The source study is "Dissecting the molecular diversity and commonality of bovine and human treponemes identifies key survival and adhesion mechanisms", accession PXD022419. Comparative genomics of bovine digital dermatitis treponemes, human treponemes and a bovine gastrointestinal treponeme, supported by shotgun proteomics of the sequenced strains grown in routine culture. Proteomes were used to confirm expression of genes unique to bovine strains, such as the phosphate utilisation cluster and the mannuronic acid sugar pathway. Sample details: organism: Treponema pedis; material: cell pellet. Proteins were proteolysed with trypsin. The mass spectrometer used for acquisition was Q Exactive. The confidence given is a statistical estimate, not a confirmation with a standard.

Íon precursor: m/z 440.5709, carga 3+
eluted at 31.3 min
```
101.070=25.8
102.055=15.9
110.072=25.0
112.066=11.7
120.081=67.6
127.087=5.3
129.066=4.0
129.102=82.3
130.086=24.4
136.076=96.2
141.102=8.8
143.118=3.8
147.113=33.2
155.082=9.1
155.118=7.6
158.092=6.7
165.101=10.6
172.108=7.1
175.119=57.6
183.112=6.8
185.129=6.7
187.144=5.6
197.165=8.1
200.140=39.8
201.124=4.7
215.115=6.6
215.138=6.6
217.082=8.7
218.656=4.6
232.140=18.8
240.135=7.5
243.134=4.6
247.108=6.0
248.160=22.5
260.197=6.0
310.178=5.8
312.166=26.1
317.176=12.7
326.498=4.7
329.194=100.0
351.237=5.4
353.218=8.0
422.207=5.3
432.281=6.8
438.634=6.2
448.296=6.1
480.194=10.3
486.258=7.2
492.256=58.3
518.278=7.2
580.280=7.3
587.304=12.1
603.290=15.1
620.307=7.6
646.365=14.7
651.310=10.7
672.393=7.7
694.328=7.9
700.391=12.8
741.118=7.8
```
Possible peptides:
  KIESELQYPGR (almost certain, 99%)
Formula: C58H94N16O19
Monoisotopic mass: 1318.6881 Da
Neutral mass: 1318.691 Da
Residues whose order the peaks leave open: K1-E5
Assignments:
y_1	175.119
y_2	232.140
y_3	329.194
y_3^2	165.101
y_4	492.256
b_5	587.304
b_6	700.391
y_1-17	158.092
y_2-17	215.115
y_3-17	312.166
y_5-17	603.290
b_3-18	353.218
a_6	672.393
internal-PG-28	127.087
internal-PG	155.082
internal-IE-28	215.138
internal-ES	217.082
internal-IE	243.134
imm Q	101.070
imm E	102.055
imm Y	136.076